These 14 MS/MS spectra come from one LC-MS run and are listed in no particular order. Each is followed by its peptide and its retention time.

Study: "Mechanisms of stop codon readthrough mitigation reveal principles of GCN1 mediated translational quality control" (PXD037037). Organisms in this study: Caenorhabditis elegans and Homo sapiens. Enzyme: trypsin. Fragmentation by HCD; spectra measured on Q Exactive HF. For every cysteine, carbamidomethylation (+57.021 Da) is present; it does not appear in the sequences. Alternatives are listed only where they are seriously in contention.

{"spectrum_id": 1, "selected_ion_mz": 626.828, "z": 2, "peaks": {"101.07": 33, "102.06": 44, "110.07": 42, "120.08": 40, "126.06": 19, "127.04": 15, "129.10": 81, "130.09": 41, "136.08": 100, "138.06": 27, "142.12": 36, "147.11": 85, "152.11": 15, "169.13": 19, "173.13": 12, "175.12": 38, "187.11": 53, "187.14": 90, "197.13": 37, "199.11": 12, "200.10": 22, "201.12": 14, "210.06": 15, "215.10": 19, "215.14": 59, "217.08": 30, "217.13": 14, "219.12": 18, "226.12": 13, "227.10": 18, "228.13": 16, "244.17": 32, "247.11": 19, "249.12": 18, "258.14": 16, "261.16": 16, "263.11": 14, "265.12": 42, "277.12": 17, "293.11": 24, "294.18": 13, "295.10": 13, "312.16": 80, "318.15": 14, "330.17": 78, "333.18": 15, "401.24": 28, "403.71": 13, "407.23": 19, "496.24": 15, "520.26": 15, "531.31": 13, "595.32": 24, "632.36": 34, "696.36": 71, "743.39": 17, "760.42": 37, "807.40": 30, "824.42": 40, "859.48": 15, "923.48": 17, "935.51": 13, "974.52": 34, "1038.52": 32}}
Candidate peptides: {"LTDVQTSTM(+15.99)IK": "99%"}
Annotation: y1 (147.11) | y3 (407.23) | y5 (595.32) | y6 (696.36) | y7 (824.42) | y8 (923.48) | y9 (1038.52) | b2 (215.14) | b3 (330.17) | y1-18 (129.10) | y1-17 (130.09) | y5-64 (531.31) | y6-64 (632.36) | y7-64 (760.42) | y7-17 (807.40) | y7-18(2+) (403.71) | y9-64 (974.52) | b2-18 (197.13) | b3-18 (312.16) | a2 (187.14) | imm. Q (101.07)
RT: 51.3 min

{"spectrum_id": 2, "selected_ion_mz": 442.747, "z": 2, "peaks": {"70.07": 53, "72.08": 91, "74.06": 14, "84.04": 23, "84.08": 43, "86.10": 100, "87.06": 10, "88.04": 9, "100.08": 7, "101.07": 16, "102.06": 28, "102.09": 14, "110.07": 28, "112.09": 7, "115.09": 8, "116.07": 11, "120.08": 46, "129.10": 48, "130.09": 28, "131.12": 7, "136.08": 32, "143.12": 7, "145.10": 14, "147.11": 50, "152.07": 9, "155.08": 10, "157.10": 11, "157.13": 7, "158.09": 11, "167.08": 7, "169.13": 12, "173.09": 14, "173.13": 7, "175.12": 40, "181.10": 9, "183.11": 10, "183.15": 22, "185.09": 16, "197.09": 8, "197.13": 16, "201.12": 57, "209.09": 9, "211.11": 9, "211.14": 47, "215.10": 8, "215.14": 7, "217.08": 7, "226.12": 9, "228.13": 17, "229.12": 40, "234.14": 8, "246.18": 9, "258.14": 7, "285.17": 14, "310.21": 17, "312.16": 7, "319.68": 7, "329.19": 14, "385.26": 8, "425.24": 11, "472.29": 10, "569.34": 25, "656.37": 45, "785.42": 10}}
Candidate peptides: {"VESPSPIR": "99%"}
Annotation: y1 (175.12) | y3 (385.26) | y4 (472.29) | y5 (569.34) | y5(2+) (285.17) | y6 (656.37) | y7 (785.42) | b2 (229.12) | y1-17 (158.09) | y4-17(2+) (228.13) | y6-18(2+) (319.68) | b2-18 (211.11) | a2 (201.12) | int(SP-28) (157.10) | int(SP-18) (167.08) | int(PI-28) (183.15) | int(SP) (185.09) | int(PI) (211.14) | int(ES) (217.08) | imm. P (70.07) | imm. V (72.08) | imm. E-18 (84.04) | imm. L/I (86.10) | imm. E (102.06) | imm. R-17 (112.09)
RT: 39.5 min

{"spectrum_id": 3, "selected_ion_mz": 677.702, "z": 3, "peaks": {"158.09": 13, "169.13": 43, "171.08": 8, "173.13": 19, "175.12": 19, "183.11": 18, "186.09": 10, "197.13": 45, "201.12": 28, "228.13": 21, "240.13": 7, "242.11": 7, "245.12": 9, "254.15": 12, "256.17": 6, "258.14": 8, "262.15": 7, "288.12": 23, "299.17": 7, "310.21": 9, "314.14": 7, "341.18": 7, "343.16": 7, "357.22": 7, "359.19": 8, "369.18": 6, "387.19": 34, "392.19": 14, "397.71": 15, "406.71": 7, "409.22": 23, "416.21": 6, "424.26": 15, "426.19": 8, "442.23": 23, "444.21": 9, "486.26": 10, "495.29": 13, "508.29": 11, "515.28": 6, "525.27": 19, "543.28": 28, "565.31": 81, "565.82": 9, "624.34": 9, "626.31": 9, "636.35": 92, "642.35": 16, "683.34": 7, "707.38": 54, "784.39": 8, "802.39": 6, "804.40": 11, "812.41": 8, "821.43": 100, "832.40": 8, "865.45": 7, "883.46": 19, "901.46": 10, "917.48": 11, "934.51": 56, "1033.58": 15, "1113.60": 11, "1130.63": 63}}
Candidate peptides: {"VTADVGVTSAPVINAAGVFSR": "99%"}
Annotation: y1 (175.12) | y2 (262.15) | y3 (409.22) | y4 (508.29) | y5 (565.31) | y6 (636.35) | y7 (707.38) | y8 (821.43) | y9 (934.51) | y10 (1033.58) | y11 (1130.63) | y11(2+) (565.82) | b2 (201.12) | b4 (387.19) | b5 (486.26) | b6 (543.28) | b7 (642.35) | b10 (901.46) | y1-17 (158.09) | y2-17 (245.12) | y3-17 (392.19) | y8-17 (804.40) | y9-17 (917.48) | y11-17 (1113.60) | b2-18 (183.11) | b3-18 (254.15) | b4-18 (369.18) | b6-18 (525.27) | b7-18 (624.34) | b9-18 (812.41) | b10-18 (883.46) | a2 (173.13) | a4 (359.19) | int(PV-28) (169.13) | int(NA) (186.09) | int(PV) (197.13) | int(IN) (228.13) | int(GVT-18) (240.13) | int(VGV) (256.17) | int(GVT) (258.14) | int(TAD) (288.12) | int(INA) (299.17) | int(PVI) (310.21) | int(ADVG) (343.16) | int(VGVT) (357.22) | int(PVIN) (424.26) | int(PVINA) (495.29)
RT: 140.7 min

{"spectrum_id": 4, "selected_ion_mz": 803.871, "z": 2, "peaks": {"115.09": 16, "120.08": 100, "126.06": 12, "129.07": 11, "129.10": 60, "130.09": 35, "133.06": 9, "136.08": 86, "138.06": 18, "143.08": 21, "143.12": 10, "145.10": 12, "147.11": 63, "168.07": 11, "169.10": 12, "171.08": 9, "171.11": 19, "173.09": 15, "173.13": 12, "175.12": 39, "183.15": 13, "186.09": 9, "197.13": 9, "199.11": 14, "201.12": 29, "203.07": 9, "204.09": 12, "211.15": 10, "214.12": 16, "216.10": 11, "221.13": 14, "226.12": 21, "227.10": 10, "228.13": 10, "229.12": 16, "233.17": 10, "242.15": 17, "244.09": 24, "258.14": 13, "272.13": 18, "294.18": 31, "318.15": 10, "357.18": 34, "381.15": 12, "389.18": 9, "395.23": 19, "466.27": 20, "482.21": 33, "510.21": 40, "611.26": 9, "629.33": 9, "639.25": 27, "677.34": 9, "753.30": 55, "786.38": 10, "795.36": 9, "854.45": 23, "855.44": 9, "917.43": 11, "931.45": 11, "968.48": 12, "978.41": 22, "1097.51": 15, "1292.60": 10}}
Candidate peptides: {"(-17.03)-QNFHENPQYATFK": "99%"}
Annotation: y1 (147.11) | y2 (294.18) | y3 (395.23) | y4 (466.27) | y5 (629.33) | y7 (854.45) | y8 (968.48) | y9 (1097.51) | b4 (510.21) | b5 (639.25) | b6 (753.30) | b8 (978.41) | y1-18 (129.10) | y1-17 (130.09) | a4 (482.21) | prec-17(2+) (795.36) | int(AT-28) (145.10) | int(AT) (173.09) | int(EN-28) (216.10) | int(PQ) (226.12) | int(EN) (244.09) | int(HEN) (381.15) | int(PQY) (389.18) | imm. F (120.08) | imm. Y (136.08)
RT: 84.4 min

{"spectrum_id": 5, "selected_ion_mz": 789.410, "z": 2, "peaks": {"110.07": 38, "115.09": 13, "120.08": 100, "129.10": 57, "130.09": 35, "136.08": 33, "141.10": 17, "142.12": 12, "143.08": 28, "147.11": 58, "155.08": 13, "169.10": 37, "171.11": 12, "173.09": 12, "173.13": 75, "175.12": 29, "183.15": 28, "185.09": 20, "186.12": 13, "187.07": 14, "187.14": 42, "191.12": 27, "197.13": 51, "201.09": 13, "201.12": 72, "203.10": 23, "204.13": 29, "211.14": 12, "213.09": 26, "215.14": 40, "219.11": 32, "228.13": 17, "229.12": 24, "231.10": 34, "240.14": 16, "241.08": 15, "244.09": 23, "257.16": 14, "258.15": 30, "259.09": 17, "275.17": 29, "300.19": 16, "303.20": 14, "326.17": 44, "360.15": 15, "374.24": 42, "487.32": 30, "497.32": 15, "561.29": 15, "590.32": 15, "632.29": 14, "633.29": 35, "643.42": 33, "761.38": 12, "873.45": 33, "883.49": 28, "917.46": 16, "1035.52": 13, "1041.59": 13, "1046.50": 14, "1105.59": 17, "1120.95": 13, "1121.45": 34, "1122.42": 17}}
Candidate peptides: {"ITEESDM(+15.99)LGVIVQK": "99%"}
Annotation: y1 (147.11) | y2 (275.17) | y3 (374.24) | y4 (487.32) | y6 (643.42) | y10 (1105.59) | b2 (215.14) | y1-18 (129.10) | y1-17 (130.09) | y2-18 (257.16) | y2-17 (258.15) | y10-64 (1041.59) | b2-18 (197.13) | b3-18 (326.17) | a2 (187.14)
RT: 92.3 min

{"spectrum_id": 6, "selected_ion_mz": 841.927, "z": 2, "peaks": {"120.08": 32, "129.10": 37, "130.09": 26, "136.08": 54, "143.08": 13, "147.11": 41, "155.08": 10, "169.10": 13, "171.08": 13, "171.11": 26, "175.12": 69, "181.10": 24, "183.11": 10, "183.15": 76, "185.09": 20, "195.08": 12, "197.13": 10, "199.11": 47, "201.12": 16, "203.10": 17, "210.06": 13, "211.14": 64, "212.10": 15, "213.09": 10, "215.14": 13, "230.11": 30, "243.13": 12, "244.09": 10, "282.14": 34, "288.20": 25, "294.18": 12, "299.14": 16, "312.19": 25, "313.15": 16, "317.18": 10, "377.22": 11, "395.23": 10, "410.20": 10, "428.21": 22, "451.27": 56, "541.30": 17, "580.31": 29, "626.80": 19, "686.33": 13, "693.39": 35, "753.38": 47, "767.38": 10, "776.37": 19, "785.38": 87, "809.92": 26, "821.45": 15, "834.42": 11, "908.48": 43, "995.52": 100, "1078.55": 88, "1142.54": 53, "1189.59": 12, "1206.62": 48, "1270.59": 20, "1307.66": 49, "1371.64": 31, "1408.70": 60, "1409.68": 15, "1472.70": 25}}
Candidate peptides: {"LPTTQM(+15.99)SSQLEYLR": "99%"}
Annotation: y1 (175.12) | y2 (288.20) | y3 (451.27) | y4 (580.31) | y5 (693.39) | y6 (821.45) | y7 (908.48) | y8 (995.52) | y9 (1142.54) | y10 (1270.59) | y11 (1371.64) | y11(2+) (686.33) | y12 (1472.70) | y13(2+) (785.38) | b2 (211.14) | b3 (312.19) | b5 (541.30) | y9-64 (1078.55) | y10-64 (1206.62) | y10-18(2+) (626.80) | y11-64 (1307.66) | y12-64 (1408.70) | y13-64(2+) (753.38) | y13-18(2+) (776.37) | b3-18 (294.18) | b4-18 (395.23) | a2 (183.15) | prec-64(2+) (809.92) | int(PT-28) (171.11) | int(PT-18) (181.10) | int(TT-18) (185.09) | int(PT) (199.11) | int(TT) (203.10) | int(TQ-18) (212.10) | int(LE-28) (215.14) | int(TQ) (230.11) | int(LE) (243.13) | int(PTTQ) (428.21) | imm. Y (136.08)
RT: 95.1 min

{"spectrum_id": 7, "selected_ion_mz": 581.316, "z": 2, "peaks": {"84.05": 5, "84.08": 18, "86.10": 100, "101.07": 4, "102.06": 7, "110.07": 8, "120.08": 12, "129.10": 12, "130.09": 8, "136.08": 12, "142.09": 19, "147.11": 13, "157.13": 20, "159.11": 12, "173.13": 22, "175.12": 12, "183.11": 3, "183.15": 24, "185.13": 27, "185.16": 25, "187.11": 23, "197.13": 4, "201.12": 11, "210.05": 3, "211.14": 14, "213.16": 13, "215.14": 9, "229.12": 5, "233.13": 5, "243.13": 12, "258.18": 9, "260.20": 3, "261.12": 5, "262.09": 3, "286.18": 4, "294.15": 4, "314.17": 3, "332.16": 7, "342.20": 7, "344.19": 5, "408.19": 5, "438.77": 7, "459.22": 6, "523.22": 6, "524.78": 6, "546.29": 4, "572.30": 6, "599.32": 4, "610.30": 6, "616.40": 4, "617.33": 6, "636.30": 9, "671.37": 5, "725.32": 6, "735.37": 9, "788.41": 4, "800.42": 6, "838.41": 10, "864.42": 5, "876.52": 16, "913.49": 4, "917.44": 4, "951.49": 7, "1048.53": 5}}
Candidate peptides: {"IAIEVLDNM(+15.99)K": "99%"}
Annotation: y1 (147.11) | y2 (294.15) | y3 (408.19) | y4 (523.22) | y5 (636.30) | y6 (735.37) | y7 (864.42) | y9 (1048.53) | y9(2+) (524.78) | b2 (185.13) | y1-18 (129.10) | y1-17 (130.09) | y3-64 (344.19) | y4-64 (459.22) | y6-64 (671.37) | y7-64 (800.42) | a2 (157.13) | prec-18(2+) (572.30) | int(AIE) (314.17) | int(IEV) (342.20) | imm. E-18 (84.05) | imm. K-17 (84.08) | imm. L/I (86.10) | imm. E (102.06)
RT: 95.0 min

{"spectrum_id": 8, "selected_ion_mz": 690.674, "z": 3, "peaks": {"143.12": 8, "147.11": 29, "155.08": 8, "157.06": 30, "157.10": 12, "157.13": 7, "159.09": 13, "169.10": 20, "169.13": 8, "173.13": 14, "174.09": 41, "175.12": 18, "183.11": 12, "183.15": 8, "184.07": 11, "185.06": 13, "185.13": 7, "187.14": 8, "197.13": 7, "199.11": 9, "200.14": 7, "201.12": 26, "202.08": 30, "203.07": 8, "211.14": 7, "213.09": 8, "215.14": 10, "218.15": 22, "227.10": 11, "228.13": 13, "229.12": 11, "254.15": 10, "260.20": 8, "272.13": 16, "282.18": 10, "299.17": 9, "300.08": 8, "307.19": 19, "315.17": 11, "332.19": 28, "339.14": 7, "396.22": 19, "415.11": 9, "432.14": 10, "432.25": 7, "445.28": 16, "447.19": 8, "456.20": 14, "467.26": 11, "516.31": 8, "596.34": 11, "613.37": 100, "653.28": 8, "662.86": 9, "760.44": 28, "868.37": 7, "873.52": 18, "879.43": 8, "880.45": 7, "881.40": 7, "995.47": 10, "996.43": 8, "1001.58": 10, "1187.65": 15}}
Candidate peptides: {"NSDDINSHWQIFPALNAK": "99%"}
Annotation: y1 (147.11) | y2 (218.15) | y3 (332.19) | y4 (445.28) | y5 (516.31) | y6 (613.37) | y6(2+) (307.19) | y7 (760.44) | y8 (873.52) | y9 (1001.58) | y10 (1187.65) | y11(2+) (662.86) | b2 (202.08) | b4 (432.14) | y2-18 (200.14) | y2-17 (201.12) | y3-17 (315.17) | y6-17 (596.34) | b2-18 (184.07) | b2-17 (185.06) | b3-17 (300.08) | b4-17 (415.11) | a2 (174.09) | int(AL-28) (157.13) | int(PA) (169.10) | int(AL) (185.13) | int(SD) (203.07) | int(IN) (228.13) | int(DI) (229.12) | int(PAL) (282.18) | int(ALN) (299.17) | int(NSH) (339.14) | int(PALN) (396.22) | int(PALNA) (467.26) | imm. W (159.09)
RT: 135.9 min

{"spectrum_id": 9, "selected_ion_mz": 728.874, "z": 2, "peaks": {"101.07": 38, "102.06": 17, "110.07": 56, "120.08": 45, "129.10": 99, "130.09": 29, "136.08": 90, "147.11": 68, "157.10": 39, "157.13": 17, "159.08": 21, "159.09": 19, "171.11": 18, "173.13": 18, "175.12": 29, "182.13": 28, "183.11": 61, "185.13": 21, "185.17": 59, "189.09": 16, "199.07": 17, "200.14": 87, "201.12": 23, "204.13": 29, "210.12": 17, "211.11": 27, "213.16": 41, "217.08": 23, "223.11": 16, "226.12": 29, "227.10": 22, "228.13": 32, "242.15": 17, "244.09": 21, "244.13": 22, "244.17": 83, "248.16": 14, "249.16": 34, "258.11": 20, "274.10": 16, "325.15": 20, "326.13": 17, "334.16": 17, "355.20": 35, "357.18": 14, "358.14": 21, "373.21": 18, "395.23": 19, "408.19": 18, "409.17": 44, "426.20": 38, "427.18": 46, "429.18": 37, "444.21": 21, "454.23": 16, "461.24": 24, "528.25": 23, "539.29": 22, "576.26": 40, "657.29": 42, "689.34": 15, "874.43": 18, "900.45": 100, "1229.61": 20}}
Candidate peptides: {"QVDTIPEMAVEPK": "99%"}
Annotation: y1 (147.11) | y2 (244.17) | y3 (373.21) | y8 (900.45) | y11 (1229.61) | b2 (228.13) | b4 (444.21) | y1-18 (129.10) | y1-17 (130.09) | y3-18 (355.20) | b2-18 (210.12) | b2-17 (211.11) | b3-18 (325.15) | b3-17 (326.13) | b4-18 (426.20) | b4-17 (427.18) | b5-18 (539.29) | a1 (101.07) | a2 (200.14) | int(PEM) (358.14) | int(PEMA) (429.18) | int(PEMAV) (528.25) | int(PEMAVE) (657.29) | imm. E (102.06)
RT: 99.0 min

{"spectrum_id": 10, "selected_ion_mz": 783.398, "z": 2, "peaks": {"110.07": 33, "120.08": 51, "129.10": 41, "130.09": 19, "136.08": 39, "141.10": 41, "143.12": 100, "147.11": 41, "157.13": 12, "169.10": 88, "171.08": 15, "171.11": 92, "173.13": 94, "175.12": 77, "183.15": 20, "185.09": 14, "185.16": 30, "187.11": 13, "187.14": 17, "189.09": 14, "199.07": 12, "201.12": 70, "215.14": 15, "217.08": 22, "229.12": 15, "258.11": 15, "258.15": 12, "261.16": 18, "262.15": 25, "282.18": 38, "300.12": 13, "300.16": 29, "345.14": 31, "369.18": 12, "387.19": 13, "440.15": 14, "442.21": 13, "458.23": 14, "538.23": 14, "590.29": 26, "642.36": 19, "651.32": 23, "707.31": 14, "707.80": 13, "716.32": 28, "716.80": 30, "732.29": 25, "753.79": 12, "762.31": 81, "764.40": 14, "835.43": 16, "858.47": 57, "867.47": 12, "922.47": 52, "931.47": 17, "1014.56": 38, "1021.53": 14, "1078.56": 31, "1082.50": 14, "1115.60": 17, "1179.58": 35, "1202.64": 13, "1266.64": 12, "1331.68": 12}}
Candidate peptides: {"AVESTGVSALLM(+15.99)ESR": "99%"}
Annotation: y1 (175.12) | y2 (262.15) | y4 (538.23) | y5 (651.32) | y6 (764.40) | y7 (835.43) | y8 (922.47) | y9 (1021.53) | y10 (1078.56) | y12 (1266.64) | b2 (171.11) | b3 (300.16) | b4 (387.19) | y8-64 (858.47) | y10-64 (1014.56) | y11-64 (1115.60) | y12-64 (1202.64) | y13-64 (1331.68) | b4-18 (369.18) | a2 (143.12) | int(TGV) (258.15)
RT: 107.6 min

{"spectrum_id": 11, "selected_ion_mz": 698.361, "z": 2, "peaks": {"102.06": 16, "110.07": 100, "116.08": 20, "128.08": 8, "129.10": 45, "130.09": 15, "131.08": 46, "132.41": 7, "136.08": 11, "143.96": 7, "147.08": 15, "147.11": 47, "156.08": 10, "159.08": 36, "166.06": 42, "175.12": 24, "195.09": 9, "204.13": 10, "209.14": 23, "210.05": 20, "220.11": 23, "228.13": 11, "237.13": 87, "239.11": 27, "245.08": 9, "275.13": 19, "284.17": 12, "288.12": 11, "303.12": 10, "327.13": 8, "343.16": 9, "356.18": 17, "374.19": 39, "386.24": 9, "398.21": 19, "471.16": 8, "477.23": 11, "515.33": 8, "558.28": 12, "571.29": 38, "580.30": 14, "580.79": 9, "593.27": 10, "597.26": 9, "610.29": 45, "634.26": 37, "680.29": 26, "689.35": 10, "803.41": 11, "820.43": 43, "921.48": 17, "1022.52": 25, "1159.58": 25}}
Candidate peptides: {"VHHTTPLPDNHK": "99%"}
Annotation: y1 (147.11) | y2 (284.17) | y3 (398.21) | y5 (610.29) | y7 (820.43) | y8 (921.48) | y9 (1022.52) | y10 (1159.58) | y10(2+) (580.30) | b2 (237.13) | b3 (374.19) | y1-18 (129.10) | y1-17 (130.09) | y5-17 (593.27) | y7-17 (803.41) | y10-18(2+) (571.29) | b3-18 (356.18) | b5-18 (558.28) | a2 (209.14) | prec-18(2+) (689.35) | int(HT) (239.11) | int(HH) (275.13) | int(PDN) (327.13) | imm. H (110.07)
RT: 13.1 min

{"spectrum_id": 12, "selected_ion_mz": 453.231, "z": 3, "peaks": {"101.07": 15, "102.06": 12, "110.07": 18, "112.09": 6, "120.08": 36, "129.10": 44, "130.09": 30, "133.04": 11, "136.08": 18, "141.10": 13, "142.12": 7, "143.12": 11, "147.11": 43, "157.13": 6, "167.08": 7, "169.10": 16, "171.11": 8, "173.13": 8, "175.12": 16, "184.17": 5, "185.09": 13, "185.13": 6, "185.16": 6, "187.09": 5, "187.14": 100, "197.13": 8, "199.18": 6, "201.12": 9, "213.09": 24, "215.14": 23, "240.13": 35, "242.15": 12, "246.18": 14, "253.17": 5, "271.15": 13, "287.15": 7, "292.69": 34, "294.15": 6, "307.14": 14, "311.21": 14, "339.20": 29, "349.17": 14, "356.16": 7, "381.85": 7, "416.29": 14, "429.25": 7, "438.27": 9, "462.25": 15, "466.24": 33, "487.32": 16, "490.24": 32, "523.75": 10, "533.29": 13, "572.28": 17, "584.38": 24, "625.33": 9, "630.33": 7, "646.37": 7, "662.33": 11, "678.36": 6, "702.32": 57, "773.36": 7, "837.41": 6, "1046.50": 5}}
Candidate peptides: {"TIPDIRPEECK": "99%"}
Annotation: y1 (147.11) | y2 (307.14) | y7(2+) (466.24) | y8 (1046.50) | y8(2+) (523.75) | y9(2+) (572.28) | y9(3+) (381.85) | b2 (215.14) | y1-18 (129.10) | y1-17 (130.09) | b2-18 (197.13) | a2 (187.14) | imm. E (102.06) | imm. R-17 (112.09) | imm. C(cam) (133.04)
RT: 60.1 min

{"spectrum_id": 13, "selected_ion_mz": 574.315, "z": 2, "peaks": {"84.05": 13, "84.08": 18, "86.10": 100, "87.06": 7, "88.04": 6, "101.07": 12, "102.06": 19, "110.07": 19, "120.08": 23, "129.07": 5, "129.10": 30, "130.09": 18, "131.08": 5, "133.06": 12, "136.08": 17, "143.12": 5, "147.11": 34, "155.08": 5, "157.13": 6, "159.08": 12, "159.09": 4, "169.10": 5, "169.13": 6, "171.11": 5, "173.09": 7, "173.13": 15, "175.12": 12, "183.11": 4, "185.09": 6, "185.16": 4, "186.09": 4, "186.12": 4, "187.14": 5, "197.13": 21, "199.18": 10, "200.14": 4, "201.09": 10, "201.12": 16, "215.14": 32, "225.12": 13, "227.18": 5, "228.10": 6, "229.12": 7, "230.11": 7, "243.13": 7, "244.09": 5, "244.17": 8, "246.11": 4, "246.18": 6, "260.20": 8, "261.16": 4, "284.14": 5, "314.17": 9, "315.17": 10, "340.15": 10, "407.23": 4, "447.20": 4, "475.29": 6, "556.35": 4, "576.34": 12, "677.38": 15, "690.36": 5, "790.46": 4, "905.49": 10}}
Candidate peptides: {"ELDLTTTQVK": "99%"}
Annotation: y1 (147.11) | y2 (246.18) | y4 (475.29) | y5 (576.34) | y6 (677.38) | y7 (790.46) | y8 (905.49) | b2 (243.13) | y1-18 (129.10) | y1-17 (130.09) | b2-18 (225.12) | b3-18 (340.15) | a1 (102.06) | a2 (215.14) | imm. E-18 (84.05) | imm. K-17 (84.08) | imm. L/I (86.10) | imm. D (88.04) | imm. Q (101.07)
RT: 73.9 min

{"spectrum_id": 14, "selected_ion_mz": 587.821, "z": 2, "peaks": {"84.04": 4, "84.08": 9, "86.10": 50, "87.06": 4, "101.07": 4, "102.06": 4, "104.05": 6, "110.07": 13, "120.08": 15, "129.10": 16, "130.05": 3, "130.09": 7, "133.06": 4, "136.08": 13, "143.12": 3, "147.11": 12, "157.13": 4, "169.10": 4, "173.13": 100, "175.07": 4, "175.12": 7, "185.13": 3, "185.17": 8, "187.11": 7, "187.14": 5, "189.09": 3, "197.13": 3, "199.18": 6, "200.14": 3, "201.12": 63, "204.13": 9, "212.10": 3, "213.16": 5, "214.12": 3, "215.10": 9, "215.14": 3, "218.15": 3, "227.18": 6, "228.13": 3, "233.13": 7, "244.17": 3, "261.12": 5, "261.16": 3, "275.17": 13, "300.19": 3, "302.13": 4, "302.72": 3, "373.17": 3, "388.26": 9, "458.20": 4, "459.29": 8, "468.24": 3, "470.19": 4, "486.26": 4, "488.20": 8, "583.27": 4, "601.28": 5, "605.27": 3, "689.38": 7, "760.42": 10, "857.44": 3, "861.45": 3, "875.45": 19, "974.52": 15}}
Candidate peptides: {"SLVDATEALAGK": "99%"}
Annotation: y1 (147.11) | y2 (204.13) | y3 (275.17) | y4 (388.26) | y5 (459.29) | y7 (689.38) | y8 (760.42) | y9 (875.45) | y10 (974.52) | b2 (201.12) | b3 (300.19) | b5 (486.26) | y1-18 (129.10) | y1-17 (130.09) | y2-17 (187.11) | y9-18 (857.44) | b5-18 (468.24) | a2 (173.13) | int(AL-28) (157.13) | int(AL) (185.13) | int(LV-28) (185.17) | int(LV) (213.16) | int(VD) (215.10) | int(ATE) (302.13) | int(ATEA) (373.17) | imm. E-18 (84.04) | imm. K-17 (84.08) | imm. L/I (86.10) | imm. E (102.06)
RT: 102.6 min